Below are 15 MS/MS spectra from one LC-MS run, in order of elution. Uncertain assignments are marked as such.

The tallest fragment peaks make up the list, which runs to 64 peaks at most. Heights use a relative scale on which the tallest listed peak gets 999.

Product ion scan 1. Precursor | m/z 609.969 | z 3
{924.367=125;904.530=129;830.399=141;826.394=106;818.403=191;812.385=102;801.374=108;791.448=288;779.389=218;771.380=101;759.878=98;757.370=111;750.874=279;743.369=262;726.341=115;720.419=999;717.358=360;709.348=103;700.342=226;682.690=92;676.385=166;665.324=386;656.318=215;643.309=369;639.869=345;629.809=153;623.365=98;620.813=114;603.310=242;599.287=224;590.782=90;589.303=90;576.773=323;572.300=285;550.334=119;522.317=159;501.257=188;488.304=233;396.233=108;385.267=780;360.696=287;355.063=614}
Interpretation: AAQDIANSELAPTHPIR + an aluminium ion in place of three protons (+23.958 Da) (site open)
Confidence: fairly confident, 90%
Precursor neutral mass: 1826.885 Da
Assignments:
- y4, 522.317
- y5 +T, 623.365
- y6 +P, 720.419
- y7 +A, 791.448
- y7++, 396.233
- y8 +L, 904.530
- y11++ +NSE(al), 629.809
- y12++ +A, 665.324
- y14++ +DI, 779.389
- b9, 924.367
- y11-H2O++, 620.813
- y12-H2O++, 656.318
- b16-H2O++, 818.403

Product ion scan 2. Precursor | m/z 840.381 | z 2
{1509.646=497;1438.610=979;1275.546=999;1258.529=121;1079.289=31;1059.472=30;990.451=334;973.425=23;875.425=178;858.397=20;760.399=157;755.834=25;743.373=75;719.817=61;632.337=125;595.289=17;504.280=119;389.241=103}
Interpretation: GLAYD(-h2o)TSDDQQDITR
Confidence: tentative, 40%
Close rivals: GLAYDTS(-h2o)DDQQDITR - doubtful, 35%; GLAYDT(-h2o)SDDQQDITR - doubtful, 15%
These differ only in where the modification sits.
Precursor neutral mass: 1678.747 Da
Assignments for the first candidate:
- y4, 504.280
- y5 +Q, 632.337
- y6 +Q, 760.399
- y7 +D, 875.425
- y8 +D, 990.451
- y11 +D(-h2o)TS, 1275.546
- y12 +Y, 1438.610
- y13 +A, 1509.646
- y6-NH3, 743.373
- y7-NH3, 858.397
- y8-NH3, 973.425
- y9-H2O, 1059.472
- y11-NH3, 1258.529

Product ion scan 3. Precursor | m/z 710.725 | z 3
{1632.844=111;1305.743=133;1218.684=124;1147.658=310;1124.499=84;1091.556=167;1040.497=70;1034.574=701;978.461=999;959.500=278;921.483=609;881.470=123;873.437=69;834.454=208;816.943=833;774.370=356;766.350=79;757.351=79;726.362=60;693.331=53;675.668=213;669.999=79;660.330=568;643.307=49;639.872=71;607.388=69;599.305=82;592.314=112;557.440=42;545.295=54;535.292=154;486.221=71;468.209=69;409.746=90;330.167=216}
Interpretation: VIGVEPTESAILSGGK(cam)PGPHK
Confidence: tentative, 60%
Close rivals: VIGVEPTESAILSGGKPGPH(cam)K - doubtful, 10%
These differ only in where the modification sits.
Precursor neutral mass: 2129.153 Da
Assignments for the first candidate:
- y5, 535.292
- y8 +GGK(cam), 834.454
- y9 +S, 921.483
- y10 +L, 1034.574
- y11 +I, 1147.658
- y12 +A, 1218.684
- y13 +S, 1305.743
- y16 +PTE, 1632.844
- y16++, 816.943
- y17++ +E, 881.470
- y19++ +GV, 959.500

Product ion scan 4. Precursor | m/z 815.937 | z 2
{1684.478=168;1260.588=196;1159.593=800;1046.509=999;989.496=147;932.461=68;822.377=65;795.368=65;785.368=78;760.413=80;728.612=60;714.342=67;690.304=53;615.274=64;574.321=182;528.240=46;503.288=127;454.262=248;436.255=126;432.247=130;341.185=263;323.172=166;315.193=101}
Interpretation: GVTTIIGGGDSVAAVE(cam)K
Confidence: tentative, 60%
Close rivals: GVTTIIGGGDSVAAVEK(cam) - doubtful, 15%
These differ only in where the modification sits.
Precursor neutral mass: 1629.859 Da
Assignments for the first candidate:
- y3 +VE(cam)K, 432.247
- y4 +A, 503.288
- y5 +A, 574.321
- y7 +SV, 760.413
- y9 +GD, 932.461
- y10 +G, 989.496
- y11 +G, 1046.509
- y12 +I, 1159.593
- b4-H2O, 341.185
- b5-H2O, 454.262

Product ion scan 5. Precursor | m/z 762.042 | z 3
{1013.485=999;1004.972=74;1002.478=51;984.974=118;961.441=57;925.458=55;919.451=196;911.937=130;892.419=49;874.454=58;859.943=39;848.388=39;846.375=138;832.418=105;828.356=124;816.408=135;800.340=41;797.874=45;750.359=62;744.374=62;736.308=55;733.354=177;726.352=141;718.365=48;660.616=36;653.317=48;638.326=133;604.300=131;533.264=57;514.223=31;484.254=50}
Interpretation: EKGFQVRDFEQSVEAQETR selected as M+1
Confidence: fairly confident, 90%
Theoretical neutral mass: 2282.0927 Da
Share of listed intensity explained: 60%
Bond coverage: 8 of 18
Precursor neutral mass: 2283.104 Da (M+1 peak)
Residues whose order the peaks leave open: E1-K2, F4-V6, R7-Q11, Q16-R19
Assignments:
- y4, 533.264
- y5 +A, 604.300
- y6 +E, 733.354
- y7 +V, 832.418
- y8 +S, 919.451
- y13++, 797.874
- y16++ +FQV, 984.974
- y17++ +G, 1013.485
- b12++, 726.352
- y11-H2O++, 653.317
- y17-NH3++, 1004.972

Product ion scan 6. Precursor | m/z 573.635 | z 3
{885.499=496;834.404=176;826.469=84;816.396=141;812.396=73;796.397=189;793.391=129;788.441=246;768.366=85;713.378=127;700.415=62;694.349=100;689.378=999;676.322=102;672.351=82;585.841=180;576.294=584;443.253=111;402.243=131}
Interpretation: FAVDKDGTPVLC(pam)LNR
Confidence: tentative, 40%
Precursor neutral mass: 1717.883 Da
Assignments:
- y3 +LNR, 402.243
- y4 +C(pam), 576.294
- y5 +L, 689.378
- y6 +V, 788.441
- y7 +P, 885.499
- y7++, 443.253
- b6, 676.322
- b8 +GT, 834.404
- y5-NH3, 672.351
- b8-H2O, 816.396

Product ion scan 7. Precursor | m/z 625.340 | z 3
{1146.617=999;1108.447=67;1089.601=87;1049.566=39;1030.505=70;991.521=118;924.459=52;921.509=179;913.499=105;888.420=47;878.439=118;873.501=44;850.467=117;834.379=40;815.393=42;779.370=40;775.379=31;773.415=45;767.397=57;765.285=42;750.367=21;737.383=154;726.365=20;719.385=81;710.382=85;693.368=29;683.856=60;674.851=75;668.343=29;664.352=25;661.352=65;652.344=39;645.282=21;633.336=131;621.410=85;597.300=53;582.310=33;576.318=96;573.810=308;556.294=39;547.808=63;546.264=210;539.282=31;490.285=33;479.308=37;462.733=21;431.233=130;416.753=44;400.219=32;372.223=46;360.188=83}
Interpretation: AGTVTANIPQAIEEFK(cam)K
Confidence: doubtful, 20%
Close rivals: AGTVTANIPQAIE(cam)EFKK - doubtful, 10%; AGTVTANIPQAIEE(cam)FKK - doubtful, 10%
These differ only in where the modification sits.
Precursor neutral mass: 1872.998 Da
Assignments for the first candidate:
- y5, 737.383
- y6 +I, 850.467
- y7 +A, 921.509
- y8 +Q, 1049.566
- y9 +P, 1146.617
- y9++, 573.810
- y13++, 773.415
- y5-H2O++, 360.188
- b7-H2O, 597.300
- b8-H2O, 710.382
- int TANI, 400.219
- int PQAIE, 539.282

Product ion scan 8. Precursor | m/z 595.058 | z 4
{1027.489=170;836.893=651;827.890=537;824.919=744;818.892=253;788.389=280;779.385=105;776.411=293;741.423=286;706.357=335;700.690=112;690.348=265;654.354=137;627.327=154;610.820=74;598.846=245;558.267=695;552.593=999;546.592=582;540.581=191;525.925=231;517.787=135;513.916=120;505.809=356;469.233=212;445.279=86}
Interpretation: FILIGSGNPEEGELRPQLLDR + an aluminium ion in place of three protons (+23.958 Da) (site open)
Confidence: tentative, 40%
Precursor neutral mass: 2376.203 Da
Assignments:
- y6, 741.423
- y8++ +LR, 505.809
- y10++ +GE, 598.846
- y13++ +PE(al)E, 788.389
- y13+++, 525.925
- y19+++, 706.357
- b15++, 818.892
- y11-H2O++, 654.354
- y13-H2O++, 779.385
- y14-NH3++, 836.893

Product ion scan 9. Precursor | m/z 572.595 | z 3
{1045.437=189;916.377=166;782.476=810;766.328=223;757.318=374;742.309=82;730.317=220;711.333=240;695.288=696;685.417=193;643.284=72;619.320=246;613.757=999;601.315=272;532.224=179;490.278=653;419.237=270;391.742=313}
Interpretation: ALAAYYFGSEEAMIR + an aluminium ion in place of three protons (+23.958 Da) (site open)
Confidence: fairly confident, 90%
Precursor neutral mass: 1714.763 Da
Assignments:
- y3 +MIR, 419.237
- y4 +A, 490.278
- y5 +E, 619.320
- y8 +GSE(al), 916.377
- y9++ +F, 532.224
- y10++ +Y, 613.757
- y11++ +Y, 695.288
- y13++ +AA, 766.328
- y5-H2O, 601.315
- y9-H2O, 1045.437
- y13-H2O++, 757.318

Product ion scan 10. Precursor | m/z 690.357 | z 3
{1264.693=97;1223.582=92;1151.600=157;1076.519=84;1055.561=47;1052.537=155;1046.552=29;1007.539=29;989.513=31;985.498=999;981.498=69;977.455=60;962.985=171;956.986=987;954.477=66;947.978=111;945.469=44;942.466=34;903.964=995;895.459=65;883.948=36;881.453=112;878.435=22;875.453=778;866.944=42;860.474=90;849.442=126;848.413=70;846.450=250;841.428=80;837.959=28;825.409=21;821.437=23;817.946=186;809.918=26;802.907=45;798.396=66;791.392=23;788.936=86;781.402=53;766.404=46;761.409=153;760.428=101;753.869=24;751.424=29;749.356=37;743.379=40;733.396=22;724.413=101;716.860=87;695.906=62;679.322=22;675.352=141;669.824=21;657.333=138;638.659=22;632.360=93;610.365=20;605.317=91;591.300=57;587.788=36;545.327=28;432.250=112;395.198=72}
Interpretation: VYDDEVRK(cam)FVESLGVEK
Confidence: doubtful, 30%
Close rivals: VYDDE(cam)VRKFVESLGVEK - doubtful, 20%; VYDD(cam)EVRKFVESLGVEK - doubtful, 10%; (cam)-VYDDEVRKFVESLGVEK - doubtful, 5%
These differ only in where the modification sits.
Precursor neutral mass: 2068.049 Da
Assignments for the first candidate:
- y4, 432.250
- y5 +L, 545.327
- y6 +S, 632.360
- y7 +E, 761.409
- y8 +V, 860.474
- y9 +F, 1007.539
- y12++ +VRK(cam), 724.413
- y13++ +E, 788.936
- y14++ +D, 846.450
- y15++ +D, 903.964
- y16++ +Y, 985.498
- y16+++, 657.333
- y7-H2O, 743.379
- y9-H2O, 989.513
- y15-NH3++, 895.459
- b12-H2O++, 753.869

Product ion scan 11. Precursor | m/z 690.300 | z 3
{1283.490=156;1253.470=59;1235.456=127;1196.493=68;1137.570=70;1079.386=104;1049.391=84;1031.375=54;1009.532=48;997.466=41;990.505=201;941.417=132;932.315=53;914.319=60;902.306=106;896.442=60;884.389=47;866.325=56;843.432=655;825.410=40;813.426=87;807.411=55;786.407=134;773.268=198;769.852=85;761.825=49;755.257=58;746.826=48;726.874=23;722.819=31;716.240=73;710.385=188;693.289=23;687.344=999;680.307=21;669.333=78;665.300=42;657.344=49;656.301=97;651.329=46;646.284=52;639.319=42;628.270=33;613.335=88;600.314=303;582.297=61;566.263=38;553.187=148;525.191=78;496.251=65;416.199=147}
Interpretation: NADDIYSEFFGVSSPSGPR plus an aluminium ion in place of three protons (+23.958 Da), site not determined
Confidence: tentative, 40%
Precursor neutral mass: 2067.878 Da
Assignments:
- y6, 600.314
- y7 +S, 687.344
- y8 +V, 786.407
- y9 +G, 843.432
- y10 +F, 990.505
- y11 +F, 1137.570
- b5, 553.187
- b6 +Y, 716.240
- b8 +SE, 932.315
- b9 +F, 1079.386
- b11 +FG, 1283.490
- y5-NH3, 496.251
- y6-H2O, 582.297
- y7-H2O, 669.333
- y9-H2O, 825.410
- b8-H2O, 914.319
- a5, 525.191

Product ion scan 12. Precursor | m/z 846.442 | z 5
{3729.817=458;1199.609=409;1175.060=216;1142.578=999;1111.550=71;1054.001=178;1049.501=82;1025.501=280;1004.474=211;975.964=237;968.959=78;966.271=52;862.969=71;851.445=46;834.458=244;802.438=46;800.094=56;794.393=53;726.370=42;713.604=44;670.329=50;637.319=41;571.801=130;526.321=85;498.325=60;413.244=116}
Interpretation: KPDFDAFIDPQK(cam)QYADAVIEVLPTTLIPDDNEGKVLR
Confidence: doubtful, 30%
Precursor neutral mass: 4227.174 Da
Assignments:
- y10, 1142.578
- y10++, 571.801
- y15++, 834.458
- b9, 1049.501
- b13++, 794.393
- b16++ +YAD, 968.959
- b17++ +A, 1004.474
- b18++ +V, 1054.001
- b20++ +IE, 1175.060
- int PTTLI, 526.321

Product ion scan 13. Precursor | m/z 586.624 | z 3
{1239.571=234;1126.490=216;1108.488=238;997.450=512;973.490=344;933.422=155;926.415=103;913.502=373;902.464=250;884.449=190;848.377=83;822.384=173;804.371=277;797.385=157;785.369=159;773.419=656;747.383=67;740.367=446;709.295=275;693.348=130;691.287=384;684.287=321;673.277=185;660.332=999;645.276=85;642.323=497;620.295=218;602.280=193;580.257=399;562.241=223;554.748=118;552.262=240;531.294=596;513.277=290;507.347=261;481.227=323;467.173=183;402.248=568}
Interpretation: YIELLEAEIEELNR with an aluminium ion in place of three protons (+23.958 Da); the site is not settled
Confidence: fairly confident, 90%
Precursor neutral mass: 1756.850 Da
Assignments:
- y3 +LNR, 402.248
- y4 +E, 531.294
- y5 +E, 660.332
- y6 +I, 773.419
- y7 +E, 902.464
- y8 +A, 973.490
- y9 +E(al), 1126.490
- y10 +L, 1239.571
- y10++, 620.295
- b6, 785.369
- y4-H2O, 513.277
- y5-H2O, 642.323
- y7-H2O, 884.449
- y9-H2O, 1108.488
- y9-H2O++, 554.748
- int LE(al)AE, 467.173

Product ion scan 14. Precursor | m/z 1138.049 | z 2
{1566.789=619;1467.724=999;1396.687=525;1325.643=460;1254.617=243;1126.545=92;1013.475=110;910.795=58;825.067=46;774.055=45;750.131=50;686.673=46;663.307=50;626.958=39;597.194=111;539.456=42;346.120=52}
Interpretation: YTDESLVAAAQLSYQYISD(-h2o)R
Confidence: doubtful, 25%
Close rivals: YTDESLVAAAQLSYQYIS(-h2o)DR - doubtful, 5%; YTDESLVAAAQLS(-h2o)YQYISDR - doubtful, 5%
These differ only in where the modification sits.
Precursor neutral mass: 2274.083 Da
Assignments for the first candidate:
- y8, 1013.475
- y9 +L, 1126.545
- y10 +Q, 1254.617
- y11 +A, 1325.643
- y12 +A, 1396.687
- y13 +A, 1467.724
- y14 +V, 1566.789

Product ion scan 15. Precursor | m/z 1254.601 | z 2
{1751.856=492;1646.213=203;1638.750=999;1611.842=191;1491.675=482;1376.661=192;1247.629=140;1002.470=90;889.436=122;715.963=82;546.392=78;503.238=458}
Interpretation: YFSPVYLFDEGSTISWIPC(cam)GR(me)
Confidence: tentative, 40%
Precursor neutral mass: 2507.187 Da
Assignments:
- y4, 503.238
- y7 +SWI, 889.436
- y11, 1247.629
- y12 +E, 1376.661
- y13 +D, 1491.675
- y14 +F, 1638.750
- y15 +L, 1751.856

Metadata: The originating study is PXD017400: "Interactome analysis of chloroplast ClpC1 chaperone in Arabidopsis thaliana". The sample was obtained from Arabidopsis thaliana. Sample details: material: rosette leaf, StrepTactin affinity eluate. The protein sample was treated with trypsin for digestion. Tandem mass spectra were obtained on Q Exactive.